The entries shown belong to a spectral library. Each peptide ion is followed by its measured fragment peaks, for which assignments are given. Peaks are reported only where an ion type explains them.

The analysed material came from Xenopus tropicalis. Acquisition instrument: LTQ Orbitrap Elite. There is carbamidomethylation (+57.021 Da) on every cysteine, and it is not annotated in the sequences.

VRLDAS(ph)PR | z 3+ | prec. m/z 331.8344
(70.066) 30 (P immonium), (72.081) 100 (V immonium), (86.097) 68 (L/I immonium), (88.039) 7 (D immonium), (112.087) 5 (R-NH3 immonium),
(136.589) 6 (y2++), (175.119) 26 (y1), (229.119) 6 (int. LD), (239.149) 55 (b2-NH3), (256.176) 36 (b2),
(272.171) 62 (y2), (341.191) 6 (y3-H3PO4), (341.264) 5 (a3), (369.262) 6 (b3), (385.219) 25 (int. RLD),
(398.723) 54 (y7-H3PO4++), (412.229) 61 (y4-H3PO4), (484.285) 37 (b4), (527.254) 13 (y5-H3PO4)
Confidence in the match: 99%